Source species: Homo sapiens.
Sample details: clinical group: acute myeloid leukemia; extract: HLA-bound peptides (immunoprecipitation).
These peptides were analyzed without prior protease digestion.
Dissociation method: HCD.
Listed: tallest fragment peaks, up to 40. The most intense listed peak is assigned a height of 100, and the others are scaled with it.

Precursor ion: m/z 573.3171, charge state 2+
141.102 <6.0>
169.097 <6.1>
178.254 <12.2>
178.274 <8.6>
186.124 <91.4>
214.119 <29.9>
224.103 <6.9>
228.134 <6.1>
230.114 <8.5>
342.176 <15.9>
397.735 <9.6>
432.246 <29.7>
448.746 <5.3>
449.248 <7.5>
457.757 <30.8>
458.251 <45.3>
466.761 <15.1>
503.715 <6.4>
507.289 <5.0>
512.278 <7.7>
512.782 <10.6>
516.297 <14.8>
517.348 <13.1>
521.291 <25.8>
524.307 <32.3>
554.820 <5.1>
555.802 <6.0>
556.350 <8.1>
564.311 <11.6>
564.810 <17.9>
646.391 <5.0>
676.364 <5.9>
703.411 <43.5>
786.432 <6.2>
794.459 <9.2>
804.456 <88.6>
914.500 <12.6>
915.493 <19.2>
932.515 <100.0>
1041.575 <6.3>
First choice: NVQTGELRTK (confidence 0.99)
PTMs: none | Formula: C47H84N16O17 | Mass error: -0.3 ppm | Matched intensity: 72% | Bonds covered: 6 of 9 | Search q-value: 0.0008 | Protein: WD repeat-containing protein 26 (WDR26, Q9H7D7) | Location: 431-440 | Measured neutral mass: 1144.620 Da | Order taken from the database: L7-K10
Fragment annotation: 517.348 y(4); 646.391 y(5) +E; 703.411 y(6) +G; 804.456 y(7) +T; 932.515 y(8) +Q; 466.761 y(8) 2+; 516.297 y(9) 2+ +V; 214.119 b(2) +NV; 342.176 b(3) +Q; 914.500 y(8)-H2O; 915.493 y(8)-NH3; 457.757 y(8)-H2O 2+; 458.251 y(8)-NH3 2+; 507.289 y(9)-H2O 2+; 186.124 a(2); 564.311 prec-H2O 2+; 564.810 prec-NH3 2+; 228.134 int VQ; 230.114 int QT